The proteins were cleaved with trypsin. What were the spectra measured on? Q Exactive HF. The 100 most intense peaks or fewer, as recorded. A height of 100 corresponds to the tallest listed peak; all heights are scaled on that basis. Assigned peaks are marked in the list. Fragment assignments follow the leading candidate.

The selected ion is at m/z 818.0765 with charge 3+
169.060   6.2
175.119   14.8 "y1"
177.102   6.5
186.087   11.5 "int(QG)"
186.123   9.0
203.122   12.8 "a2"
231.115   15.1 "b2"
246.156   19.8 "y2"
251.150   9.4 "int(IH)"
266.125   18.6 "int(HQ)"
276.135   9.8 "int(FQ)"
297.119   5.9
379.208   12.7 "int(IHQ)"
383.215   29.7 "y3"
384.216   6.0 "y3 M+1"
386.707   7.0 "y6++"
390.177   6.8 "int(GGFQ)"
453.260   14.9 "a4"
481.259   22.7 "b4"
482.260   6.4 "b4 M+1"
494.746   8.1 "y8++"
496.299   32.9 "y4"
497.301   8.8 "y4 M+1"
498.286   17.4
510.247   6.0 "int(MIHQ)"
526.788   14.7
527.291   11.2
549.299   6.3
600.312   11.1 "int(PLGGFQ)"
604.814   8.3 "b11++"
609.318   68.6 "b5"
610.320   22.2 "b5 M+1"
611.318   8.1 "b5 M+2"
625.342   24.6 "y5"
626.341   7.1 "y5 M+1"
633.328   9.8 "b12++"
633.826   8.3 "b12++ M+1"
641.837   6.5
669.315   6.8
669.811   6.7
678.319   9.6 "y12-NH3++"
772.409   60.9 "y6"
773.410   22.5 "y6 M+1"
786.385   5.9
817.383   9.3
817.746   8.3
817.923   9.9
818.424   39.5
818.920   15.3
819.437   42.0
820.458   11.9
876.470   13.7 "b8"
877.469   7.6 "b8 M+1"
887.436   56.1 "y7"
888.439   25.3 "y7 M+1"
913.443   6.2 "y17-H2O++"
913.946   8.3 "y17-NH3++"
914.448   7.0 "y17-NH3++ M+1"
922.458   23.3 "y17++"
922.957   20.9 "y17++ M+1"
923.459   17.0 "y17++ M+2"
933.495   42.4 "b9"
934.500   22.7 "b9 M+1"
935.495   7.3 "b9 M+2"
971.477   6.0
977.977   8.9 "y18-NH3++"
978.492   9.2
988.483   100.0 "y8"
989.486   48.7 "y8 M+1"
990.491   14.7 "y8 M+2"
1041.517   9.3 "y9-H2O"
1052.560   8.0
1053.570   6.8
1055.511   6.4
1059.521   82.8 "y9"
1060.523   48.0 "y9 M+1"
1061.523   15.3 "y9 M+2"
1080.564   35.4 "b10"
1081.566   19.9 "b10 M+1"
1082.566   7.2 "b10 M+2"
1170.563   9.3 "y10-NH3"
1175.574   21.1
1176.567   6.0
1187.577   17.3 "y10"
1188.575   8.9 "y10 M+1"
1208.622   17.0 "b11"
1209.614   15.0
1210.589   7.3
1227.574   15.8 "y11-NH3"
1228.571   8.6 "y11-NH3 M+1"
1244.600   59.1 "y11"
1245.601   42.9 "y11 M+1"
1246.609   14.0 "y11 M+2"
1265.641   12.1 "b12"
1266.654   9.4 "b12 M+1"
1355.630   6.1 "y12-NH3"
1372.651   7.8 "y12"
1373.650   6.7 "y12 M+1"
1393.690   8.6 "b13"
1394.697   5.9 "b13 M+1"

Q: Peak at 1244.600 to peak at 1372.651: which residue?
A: Difference 128.051, in line with glutamine (Q) (residue mass 128.059).

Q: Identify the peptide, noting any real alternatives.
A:
* VMIHQPLGGFQGQATDFEIHAR	confident, 99%

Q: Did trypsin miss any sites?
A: It has none.

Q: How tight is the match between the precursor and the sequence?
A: With a calculated m/z of 818.0779, the error comes to -1.7 ppm.

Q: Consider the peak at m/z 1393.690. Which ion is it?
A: Ion b13 is the peak at m/z 1393.690: the first 13 residues (VMIHQPLGGFQGQ), charge 1+.

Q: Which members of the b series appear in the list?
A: b2, b4, b5, b8, b9, b10, b11, b12 and b13.